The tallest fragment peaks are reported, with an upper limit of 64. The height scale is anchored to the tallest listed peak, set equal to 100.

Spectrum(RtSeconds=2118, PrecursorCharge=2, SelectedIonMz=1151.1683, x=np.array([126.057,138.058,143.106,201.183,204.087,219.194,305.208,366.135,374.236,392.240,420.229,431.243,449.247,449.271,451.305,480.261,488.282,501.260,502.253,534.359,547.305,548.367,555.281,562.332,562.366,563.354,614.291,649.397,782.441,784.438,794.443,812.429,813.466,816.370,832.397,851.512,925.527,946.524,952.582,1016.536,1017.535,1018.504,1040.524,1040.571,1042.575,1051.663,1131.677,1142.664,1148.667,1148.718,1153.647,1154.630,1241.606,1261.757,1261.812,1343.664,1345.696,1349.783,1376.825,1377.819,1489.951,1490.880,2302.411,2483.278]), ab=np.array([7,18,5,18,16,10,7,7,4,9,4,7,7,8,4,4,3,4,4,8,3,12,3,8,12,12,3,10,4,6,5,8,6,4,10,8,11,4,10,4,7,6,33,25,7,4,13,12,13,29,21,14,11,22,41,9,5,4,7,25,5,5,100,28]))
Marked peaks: 548.367 = y2 +PK(+304.21), 952.582 = y5 +TFR, 1051.663 = y6 +V, 1148.718 = y7 +P, 1261.812 = y8 +I, 1376.825 = y9 +D, 392.240 = b1 +(+304.21)-S, 449.271 = b2 +G, 649.397 = b4 +IS, 925.527 = b6 +YI, 1040.571 = b7 +D, 1153.647 = b8 +I, 1349.783 = b10 +PV, 1131.677 = y7-NH3, 794.443 = b5-H2O, 534.359 = a3, 1142.664 = precursor-NH3++
Match: (+304.21)-SGISYIDIPVTFRPK(+304.21) - 0.99
Modifications: an iTRAQ 8-plex tag on the N-terminus and an iTRAQ 8-plex tag on K15 | Elemental formula: C93[13C]14H173N25[15N]2O28 | Intensity explained: 31% | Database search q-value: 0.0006 | Order not shown by the fragments: I3-S4, Y5-I6, T11-R13, P14-K15

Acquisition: The biological material was derived from Arachis hypogaea. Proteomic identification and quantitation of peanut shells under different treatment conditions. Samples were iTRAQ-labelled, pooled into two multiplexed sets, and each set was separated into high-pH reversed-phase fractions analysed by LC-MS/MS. Conditions of this sample: run type: fraction series; material: shell; extract: high-pH reversed-phase peptide fraction; itraq channels: mixed treatment conditions. The peptides come from proteins digested with trypsin. Instrument: TripleTOF 5600.